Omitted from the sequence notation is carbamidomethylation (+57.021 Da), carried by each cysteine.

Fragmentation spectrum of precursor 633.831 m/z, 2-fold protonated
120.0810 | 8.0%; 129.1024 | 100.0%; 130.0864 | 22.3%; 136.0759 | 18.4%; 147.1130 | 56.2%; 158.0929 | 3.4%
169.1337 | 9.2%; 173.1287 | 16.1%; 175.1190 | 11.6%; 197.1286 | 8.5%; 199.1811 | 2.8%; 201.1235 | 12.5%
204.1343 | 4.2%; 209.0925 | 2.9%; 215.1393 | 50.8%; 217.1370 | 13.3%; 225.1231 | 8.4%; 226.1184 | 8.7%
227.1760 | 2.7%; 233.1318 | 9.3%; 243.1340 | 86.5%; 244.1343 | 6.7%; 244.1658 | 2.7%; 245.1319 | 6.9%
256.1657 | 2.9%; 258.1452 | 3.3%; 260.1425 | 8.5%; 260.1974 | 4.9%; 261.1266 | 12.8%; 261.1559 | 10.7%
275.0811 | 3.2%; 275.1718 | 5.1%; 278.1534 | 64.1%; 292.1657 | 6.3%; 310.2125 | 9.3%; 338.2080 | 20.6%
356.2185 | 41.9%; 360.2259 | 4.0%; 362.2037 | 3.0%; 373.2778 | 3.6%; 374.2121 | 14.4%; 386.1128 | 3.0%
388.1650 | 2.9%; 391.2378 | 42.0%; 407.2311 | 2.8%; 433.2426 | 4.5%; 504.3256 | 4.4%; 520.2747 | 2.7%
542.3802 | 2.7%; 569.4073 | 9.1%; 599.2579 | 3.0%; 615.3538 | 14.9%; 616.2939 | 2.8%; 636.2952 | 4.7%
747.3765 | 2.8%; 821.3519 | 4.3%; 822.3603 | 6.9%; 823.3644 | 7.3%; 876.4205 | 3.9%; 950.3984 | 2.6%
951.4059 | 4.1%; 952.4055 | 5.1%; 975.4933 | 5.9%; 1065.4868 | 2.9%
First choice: YKVENCLVNK [0.99]
Modifications: only the fixed ones
Elemental formula: C55H91N15O17S
Monoisotopic mass: 1265.6438 Da
Cleavages seen: 6 of 9
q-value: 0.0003
Peak labels:
129.1024	y1-18
147.1130	y1
391.2378	b3
130.0864	y1-17
136.0759	Imm-Y
374.2121	b3-17
261.1559	y2
292.1657	b2
975.4933	y8
360.2259	y3
876.4205	y7
388.1650	int(NCL)
747.3765	y6
520.2747	b4

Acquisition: Cleaved with trypsin. How were the spectra acquired? On Q Exactive, using HCD.